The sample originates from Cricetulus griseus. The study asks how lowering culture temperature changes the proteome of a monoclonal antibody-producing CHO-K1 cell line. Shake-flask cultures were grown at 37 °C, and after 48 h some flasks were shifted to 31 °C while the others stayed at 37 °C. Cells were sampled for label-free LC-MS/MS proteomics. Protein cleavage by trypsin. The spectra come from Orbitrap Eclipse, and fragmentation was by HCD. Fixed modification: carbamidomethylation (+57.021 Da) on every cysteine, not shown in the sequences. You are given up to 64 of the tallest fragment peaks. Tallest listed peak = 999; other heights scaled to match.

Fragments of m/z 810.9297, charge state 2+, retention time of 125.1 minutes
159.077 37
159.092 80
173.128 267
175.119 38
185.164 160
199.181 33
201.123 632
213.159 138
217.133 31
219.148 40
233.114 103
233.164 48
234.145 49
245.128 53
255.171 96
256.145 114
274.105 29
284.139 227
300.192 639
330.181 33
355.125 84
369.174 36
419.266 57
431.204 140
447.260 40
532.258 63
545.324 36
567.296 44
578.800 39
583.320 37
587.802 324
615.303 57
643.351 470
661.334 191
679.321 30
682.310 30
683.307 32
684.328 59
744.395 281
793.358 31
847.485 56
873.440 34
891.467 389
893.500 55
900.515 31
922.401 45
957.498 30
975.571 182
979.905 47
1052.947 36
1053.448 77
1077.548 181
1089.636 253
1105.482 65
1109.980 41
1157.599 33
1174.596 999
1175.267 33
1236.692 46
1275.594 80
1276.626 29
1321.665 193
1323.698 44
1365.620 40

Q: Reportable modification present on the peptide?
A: The answer is no.

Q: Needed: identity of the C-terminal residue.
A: Arginine, i.e. R.

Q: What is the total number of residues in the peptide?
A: It contains 15 residues.

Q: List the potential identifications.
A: SLVFPWFTPGGSGLR (0.99)

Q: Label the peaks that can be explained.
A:
175.119,y1
643.351,y7
744.395,y8
891.467,y9
1077.548,y10
1174.596,y11
587.802,y11++
1321.665,y12
661.334,y12++
201.123,b2
300.192,b3
447.260,b4
1276.626,b12
578.800,y11-H2O++
173.128,a2
419.266,a4
185.164,internal-LV-CO
213.159,internal-LV
217.133,internal-FP-CO
245.128,internal-FP
256.145,internal-PW-CO
284.139,internal-PW
431.204,internal-FPW
532.258,internal-PWFT
159.092,immonium W

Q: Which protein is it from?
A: Twinkle mtDNA helicase (I79_023898, G3IJ66), residues 204 to 218; number of other genes with the same peptide: 2.

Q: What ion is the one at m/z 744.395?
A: m/z 744.395 is assigned as y8, that is, the last 8 residues (TPGGSGLR), charge 1+.

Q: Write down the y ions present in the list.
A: y1, y7, y8, y9, y10, y11 and y12.

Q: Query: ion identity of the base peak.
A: Ion: y11. m/z: 1174.596. Corresponds to the last 11 residues (PWFTPGGSGLR), charge 1+.